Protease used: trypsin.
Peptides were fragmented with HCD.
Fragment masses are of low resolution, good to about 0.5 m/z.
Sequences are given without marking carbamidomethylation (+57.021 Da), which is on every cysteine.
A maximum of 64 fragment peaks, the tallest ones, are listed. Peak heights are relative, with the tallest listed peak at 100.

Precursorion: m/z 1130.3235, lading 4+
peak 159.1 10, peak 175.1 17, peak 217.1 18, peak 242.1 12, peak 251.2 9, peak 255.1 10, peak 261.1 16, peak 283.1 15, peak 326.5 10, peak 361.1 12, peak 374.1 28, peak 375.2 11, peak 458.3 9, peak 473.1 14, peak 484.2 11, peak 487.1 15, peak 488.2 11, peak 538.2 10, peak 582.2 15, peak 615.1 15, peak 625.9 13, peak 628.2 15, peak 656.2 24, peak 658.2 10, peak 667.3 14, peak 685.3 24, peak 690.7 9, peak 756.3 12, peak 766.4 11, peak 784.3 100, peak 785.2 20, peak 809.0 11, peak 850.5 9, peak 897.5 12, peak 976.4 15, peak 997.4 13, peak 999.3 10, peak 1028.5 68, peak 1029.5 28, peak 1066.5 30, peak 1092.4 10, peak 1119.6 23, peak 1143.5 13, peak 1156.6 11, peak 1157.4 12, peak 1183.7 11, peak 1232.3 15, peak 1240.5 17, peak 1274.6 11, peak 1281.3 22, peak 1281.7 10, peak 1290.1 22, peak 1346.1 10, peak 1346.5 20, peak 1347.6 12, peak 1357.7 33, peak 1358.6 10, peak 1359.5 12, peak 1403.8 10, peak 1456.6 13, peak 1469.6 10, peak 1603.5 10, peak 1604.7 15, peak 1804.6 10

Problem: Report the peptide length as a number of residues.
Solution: Length: 38 residues.

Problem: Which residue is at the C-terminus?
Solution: R, that is, arginine.

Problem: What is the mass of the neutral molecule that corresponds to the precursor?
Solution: From (m/z − 1.00728) × 4 we get 4517.265 Da.

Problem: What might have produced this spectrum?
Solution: LHTDAFVPGQPFELQFLVLENEYQVFVNSKPICQFAHR
How sure: 99%

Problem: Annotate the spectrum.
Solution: y1+ (175.1), b2+ (251.2), b5+ (538.2), b11++ (582.2), y5+ (658.2), b6-H2O+ (667.3), b6+ (685.3), a7+ (756.3), b7-H2O+ (766.4), b7+ (784.3), b7+ isotope (785.2), y16++ (997.4), y8+ (1028.5), y8+ isotope (1029.5), b10+ (1066.5), y9+ (1156.6), y19++ (1183.7), y20++ (1240.5), y21++ (1290.1), y22++ (1346.5), y11+ (1357.7), y11+ isotope (1358.6), y12+ (1456.6), y26++ (1604.7)

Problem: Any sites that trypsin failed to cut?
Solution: It has none.

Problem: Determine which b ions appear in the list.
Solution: b2, b5, b6, b7, b10 and b11.

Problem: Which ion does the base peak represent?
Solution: The peak at m/z 784.3 comes from b7+, that is, the first 7 residues (LHTDAFV), charge 1+.